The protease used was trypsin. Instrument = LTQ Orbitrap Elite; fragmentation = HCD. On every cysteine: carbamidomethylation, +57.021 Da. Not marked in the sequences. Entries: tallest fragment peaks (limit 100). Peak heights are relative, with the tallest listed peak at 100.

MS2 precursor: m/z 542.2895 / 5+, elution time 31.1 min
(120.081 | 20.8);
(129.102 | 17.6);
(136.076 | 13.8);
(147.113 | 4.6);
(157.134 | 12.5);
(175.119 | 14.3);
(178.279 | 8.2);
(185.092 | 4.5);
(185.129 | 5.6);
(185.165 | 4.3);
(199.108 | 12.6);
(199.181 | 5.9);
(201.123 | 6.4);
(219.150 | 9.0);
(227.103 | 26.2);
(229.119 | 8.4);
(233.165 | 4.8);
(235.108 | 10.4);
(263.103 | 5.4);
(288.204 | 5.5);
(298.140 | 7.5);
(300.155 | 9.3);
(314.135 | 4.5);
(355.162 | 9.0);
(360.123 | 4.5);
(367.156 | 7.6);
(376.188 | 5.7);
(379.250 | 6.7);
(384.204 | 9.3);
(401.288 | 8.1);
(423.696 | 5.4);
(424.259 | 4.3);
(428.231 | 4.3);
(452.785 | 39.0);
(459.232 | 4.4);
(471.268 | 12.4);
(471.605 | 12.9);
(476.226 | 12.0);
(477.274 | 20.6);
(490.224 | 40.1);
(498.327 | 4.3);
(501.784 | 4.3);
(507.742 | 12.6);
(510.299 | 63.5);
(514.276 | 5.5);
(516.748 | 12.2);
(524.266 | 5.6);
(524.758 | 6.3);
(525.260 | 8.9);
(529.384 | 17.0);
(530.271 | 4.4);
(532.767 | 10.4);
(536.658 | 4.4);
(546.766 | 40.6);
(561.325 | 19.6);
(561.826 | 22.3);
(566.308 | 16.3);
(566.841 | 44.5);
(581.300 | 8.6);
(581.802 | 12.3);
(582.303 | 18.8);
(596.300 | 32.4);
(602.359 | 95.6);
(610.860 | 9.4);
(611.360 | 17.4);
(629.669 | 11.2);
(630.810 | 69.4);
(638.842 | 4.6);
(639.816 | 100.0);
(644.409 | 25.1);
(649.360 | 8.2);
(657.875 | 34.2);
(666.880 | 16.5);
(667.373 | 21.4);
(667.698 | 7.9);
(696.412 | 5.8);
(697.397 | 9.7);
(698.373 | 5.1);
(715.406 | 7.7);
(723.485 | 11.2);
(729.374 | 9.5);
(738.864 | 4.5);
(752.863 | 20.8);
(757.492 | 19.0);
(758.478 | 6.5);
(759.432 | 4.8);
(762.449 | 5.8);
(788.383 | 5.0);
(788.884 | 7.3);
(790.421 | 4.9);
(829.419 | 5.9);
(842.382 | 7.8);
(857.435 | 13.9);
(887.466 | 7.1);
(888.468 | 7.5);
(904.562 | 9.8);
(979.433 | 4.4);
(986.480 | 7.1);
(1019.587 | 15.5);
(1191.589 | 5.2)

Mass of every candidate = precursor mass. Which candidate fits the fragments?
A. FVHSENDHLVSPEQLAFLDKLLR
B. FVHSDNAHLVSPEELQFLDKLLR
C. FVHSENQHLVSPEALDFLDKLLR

C fits best.

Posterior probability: 99%
Fragment annotation: 120.081 immonium F; 157.134 internal-AL-CO; 175.119 y1; 185.092 internal-SP; 185.129 internal-AL; 199.108 internal-PE-CO; 201.123 internal-LD-CO; 219.150 a2; 227.103 internal-PE; 229.119 internal-LD; 235.108 internal-DF-CO; 263.103 internal-DF; 288.204 y2; 298.140 internal-PEA; 300.155 internal-ALD; 314.135 internal-SPE; 376.188 internal-LDF; 379.250 y6++; 384.204 b3; 401.288 y3; 452.785 y7++; 459.232 b12+++; 477.274 y12+++; 490.224 b8++; 501.784 y8-NH3++; 510.299 y8++; 529.384 y4; 546.766 b9++; 566.841 y9++; 596.300 b10++; 602.359 y10++; 630.810 b11-H2O++; 639.816 b11++; 644.409 y5; 657.875 y11-H2O++; 666.880 y11++; 715.406 y12++; 752.863 b13++; 757.492 y6; 788.383 b14++; 788.884 b14++ 13C; 842.382 b7; 904.562 y7; 979.433 b8; 1019.587 y8; 1191.589 b10